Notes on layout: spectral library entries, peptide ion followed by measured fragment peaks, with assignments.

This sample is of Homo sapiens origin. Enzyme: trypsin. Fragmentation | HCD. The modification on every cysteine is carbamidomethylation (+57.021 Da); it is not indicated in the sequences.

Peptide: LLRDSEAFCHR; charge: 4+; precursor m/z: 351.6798
• 102.056 — 1551 [imm. E]
• 103.056 — 369
• 108.466 — 183
• 110.072 — 1927 [imm. H]
• 115.088 — 331
• 120.082 — 9999 [imm. F]
• 129.103 — 286
• 133.044 — 867 [imm. C(cam)]
• 136.077 — 2029
• 137.118 — 445
• 142.034 — 205
• 148.771 — 213
• 165.102 — 276
• 175.121 — 2419 [y1]
• 182.610 — 223
• 185.130 — 474
• 189.088 — 254 [internal-SE-CO]
• 189.807 — 221
• 191.119 — 382
• 199.182 — 411 [a2]
• 200.510 — 220
• 201.125 — 234
• 202.532 — 207
• 217.083 — 361 [internal-SE]
• 234.176 — 209
• 241.159 — 231
• 253.170 — 427
• 287.155 — 496
• 294.167 — 259 [y2-H2O]
• 295.155 — 298 [y2-NH3]
• 298.097 — 302 [internal-CH]
• 299.172 — 385
• 310.144 — 973 [y4²⁺]
• 312.179 — 2788 [y2]
• 313.668 — 265
• 339.482 — 204
• 345.665 — 515 [y5²⁺]
• 381.201 — 343
• 385.224 — 292 [internal-LRD]
• 393.181 — 803 [y9³⁺]
• 402.250 — 321
• 410.246 — 314
• 412.260 — 290
• 424.871 — 373
• 430.875 — 2863 [y10³⁺]
• 455.185 — 346 [y3-NH3]
• 472.209 — 6557 [y3]
• 488.211 — 807 [internal-RDSE]
• 524.284 — 281
• 559.248 — 388
• 560.243 — 488
• 573.301 — 1066
• 601.298 — 4030
• 619.280 — 3015 [y4]
• 644.337 — 1055
• 656.319 — 278
• 672.336 — 3147
• 690.318 — 1532 [y5]
• 819.403 — 760
• 838.333 — 293
• 1247.136 — 294
• 1272.334 — 262
• 1382.217 — 273
• 1428.422 — 278
Probability: 0.99

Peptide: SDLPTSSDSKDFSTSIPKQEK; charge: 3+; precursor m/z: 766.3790
• 120.081 — 344 [imm. F]
• 129.103 — 489 [y1-H2O]
• 147.113 — 412 [y1]
• 157.061 — 378
• 171.113 — 695 [internal-PT-CO]
• 175.072 — 513 [a2]
• 199.108 — 1006 [internal-PT]
• 203.067 — 2118 [b2]
• 226.155 — 495 [internal-PK]
• 268.128 — 298
• 276.155 — 311 [y2]
• 288.155 — 508 [a3]
• 315.186 — 408 [y5²⁺]
• 316.151 — 1599 [b3]
• 354.212 — 359 [internal-PKQ]
• 386.206 — 487 [y3-H2O]
• 387.190 — 425 [y3-NH3]
• 404.214 — 547 [y3]
• 483.267 — 436
• 488.200 — 835 [internal-PTSSD]
• 501.270 — 478
• 509.989 — 309
• 582.820 — 371 [y10²⁺]
• 611.358 — 481 [y5-H2O]
• 611.761 — 350
• 629.364 — 8495 [y5]
• 649.326 — 480
• 655.325 — 812
• 661.330 — 9994 [y18³⁺]
• 667.328 — 344
• 693.016 — 324
• 693.360 — 391
• 699.025 — 1661 [y19³⁺]
• 703.323 — 538
• 742.449 — 691 [y6]
• 747.893 — 555 [y13²⁺]
• 748.398 — 690 [y13²⁺ iso1]
• 749.354 — 390
• 760.356 — 357
• 805.411 — 536 [y14²⁺]
• 818.358 — 453
• 829.482 — 1049 [y7]
• 848.924 — 1185 [y15²⁺]
• 883.435 — 374 [y16-H2O²⁺]
• 892.443 — 2839 [y16²⁺]
• 918.942 — 572
• 927.442 — 316
• 930.528 — 842 [y8]
• 931.518 — 304
• 933.956 — 327 [y17-H2O²⁺]
• 942.965 — 2810 [y17²⁺]
• 947.953 — 737
• 948.466 — 554
• 965.419 — 421
• 973.475 — 289
• 982.488 — 1323 [y18-H2O²⁺]
• 991.492 — 9999 [y18²⁺]
• 1017.561 — 813 [y9]
• 1048.030 — 432 [y19²⁺]
• 1052.466 — 453
• 1164.623 — 579 [y10]
• 1279.653 — 637 [y11]
• 1335.608 — 496
• 1353.623 — 914
Probability: 0.99